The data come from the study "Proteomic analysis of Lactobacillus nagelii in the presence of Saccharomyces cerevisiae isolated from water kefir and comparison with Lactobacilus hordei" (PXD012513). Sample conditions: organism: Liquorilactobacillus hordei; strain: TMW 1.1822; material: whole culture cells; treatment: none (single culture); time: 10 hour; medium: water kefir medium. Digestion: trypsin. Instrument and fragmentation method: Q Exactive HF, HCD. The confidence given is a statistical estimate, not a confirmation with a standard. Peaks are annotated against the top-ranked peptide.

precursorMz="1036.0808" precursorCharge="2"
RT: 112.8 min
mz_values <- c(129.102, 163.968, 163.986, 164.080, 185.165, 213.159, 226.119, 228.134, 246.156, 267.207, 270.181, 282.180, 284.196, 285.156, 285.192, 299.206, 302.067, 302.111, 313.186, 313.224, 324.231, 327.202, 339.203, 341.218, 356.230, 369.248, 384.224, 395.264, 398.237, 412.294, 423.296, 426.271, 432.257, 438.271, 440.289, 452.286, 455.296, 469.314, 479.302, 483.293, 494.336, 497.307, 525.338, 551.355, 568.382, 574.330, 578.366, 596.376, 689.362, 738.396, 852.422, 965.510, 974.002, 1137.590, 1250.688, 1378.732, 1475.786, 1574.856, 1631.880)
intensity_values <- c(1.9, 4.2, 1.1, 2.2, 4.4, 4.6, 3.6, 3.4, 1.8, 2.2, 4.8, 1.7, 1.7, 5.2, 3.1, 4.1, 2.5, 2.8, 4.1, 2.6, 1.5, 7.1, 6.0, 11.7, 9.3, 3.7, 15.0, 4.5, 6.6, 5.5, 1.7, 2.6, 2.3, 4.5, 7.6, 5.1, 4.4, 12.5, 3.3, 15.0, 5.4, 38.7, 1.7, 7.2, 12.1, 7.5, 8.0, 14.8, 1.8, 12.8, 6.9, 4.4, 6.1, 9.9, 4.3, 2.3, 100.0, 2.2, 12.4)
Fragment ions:
- y2+ +AR, 246.156
- y4+ +SV, 432.257
- y6+ +AA, 574.330
- y7+ +D, 689.362
- y8+ +Y, 852.422
- y9+ +I, 965.510
- y11+ +TA, 1137.590
- y12+ +L, 1250.688
- y13+ +Q, 1378.732
- y14+ +P, 1475.786
- y14++, 738.396
- y15+ +V, 1574.856
- y16+ +G, 1631.880
- b2+ +IV, 213.159
- b3+ +A, 284.196
- b4+ +G, 341.218
- b5+ +V, 440.289
- b6+ +G, 497.307
- b7+ +V, 596.376
- b6-H2O+, 479.302
- b7-H2O+, 578.366
- a2+, 185.165
- a4+, 313.224
- a5+, 412.294
- a6+, 469.314
- a7+, 568.382
- int. PQ, 226.119
- int. VAG, 228.134
- int. AGVG, 285.156
- int. GVGV, 313.186
- int. VAGV, 327.202
- int. PQL, 339.203
- int. VPQL, 438.271
Suggested sequence: IVAGVGVPQLTAIYDAASVAR (confidence 99%)
Molecular formula: C93H155N25O28
Theoretical neutral mass: 2070.1473 Da
Error: -0.1 ppm
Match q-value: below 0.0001
Protein: Inosine-5'-monophosphate dehydrogenase (guaB, A0A3Q8CZ81)
Species: Liquorilactobacillus hordei
Order not fixed by the main ion series: I1-V2, T11-A12, S18-V19, A20-R21